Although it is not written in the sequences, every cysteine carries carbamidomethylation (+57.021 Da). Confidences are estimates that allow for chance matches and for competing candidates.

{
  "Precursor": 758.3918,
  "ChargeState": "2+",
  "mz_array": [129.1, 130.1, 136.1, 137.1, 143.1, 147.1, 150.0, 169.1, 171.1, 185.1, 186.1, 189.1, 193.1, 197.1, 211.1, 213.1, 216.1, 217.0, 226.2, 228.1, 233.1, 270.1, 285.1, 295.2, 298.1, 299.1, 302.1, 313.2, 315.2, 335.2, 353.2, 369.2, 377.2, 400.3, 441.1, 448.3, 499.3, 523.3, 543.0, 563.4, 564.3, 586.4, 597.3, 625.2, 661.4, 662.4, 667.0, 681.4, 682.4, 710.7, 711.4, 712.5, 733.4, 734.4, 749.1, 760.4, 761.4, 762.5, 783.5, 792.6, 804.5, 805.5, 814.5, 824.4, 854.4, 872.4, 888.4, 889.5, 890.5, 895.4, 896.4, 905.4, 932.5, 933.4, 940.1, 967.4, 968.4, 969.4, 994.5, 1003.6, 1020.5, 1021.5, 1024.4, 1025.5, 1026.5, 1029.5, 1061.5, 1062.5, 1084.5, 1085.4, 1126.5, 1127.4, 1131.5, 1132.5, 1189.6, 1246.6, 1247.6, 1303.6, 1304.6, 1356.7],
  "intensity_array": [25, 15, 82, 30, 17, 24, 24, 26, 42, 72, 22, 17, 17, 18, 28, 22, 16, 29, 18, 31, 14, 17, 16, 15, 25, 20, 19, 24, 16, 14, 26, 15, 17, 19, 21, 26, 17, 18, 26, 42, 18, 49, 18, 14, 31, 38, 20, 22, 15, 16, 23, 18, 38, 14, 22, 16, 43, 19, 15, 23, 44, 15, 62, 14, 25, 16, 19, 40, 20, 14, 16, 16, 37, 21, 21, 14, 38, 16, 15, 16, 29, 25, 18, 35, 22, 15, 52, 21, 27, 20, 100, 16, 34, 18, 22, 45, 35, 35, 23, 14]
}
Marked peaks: 143.1: a2, 171.1: b2, 185.1: y1, 270.1: b3, 400.3: y3, 499.3: y4, 586.4: y5, 733.4: y6, 734.4: y6 isotope, 783.5: b8, 804.5: y7, 805.5: y7 isotope, 932.5: y8, 933.4: y8 isotope, 1061.5: y9, 1062.5: y9 isotope, 1189.6: y10, 1246.6: y11, 1247.6: y11 isotope
Possible sequences:
- VAVGQEQAFSVNTR[+10.0083], firm
Chemical formula: C58[13C]6H104N16[15N]4O22
Species: Homo sapiens
Observed mass: 1514.769 Da
Residues the ladder does not order: V1-A2, N12-T13

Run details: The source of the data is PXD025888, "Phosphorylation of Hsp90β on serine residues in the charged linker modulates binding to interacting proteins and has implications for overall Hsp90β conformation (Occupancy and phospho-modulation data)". Taxonomy: Homo sapiens. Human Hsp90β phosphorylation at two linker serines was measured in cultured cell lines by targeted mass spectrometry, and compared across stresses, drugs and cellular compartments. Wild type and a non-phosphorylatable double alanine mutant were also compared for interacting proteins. The instrument in this experiment was Orbitrap Fusion. The fragment scans are low resolution (about ±0.5 m/z).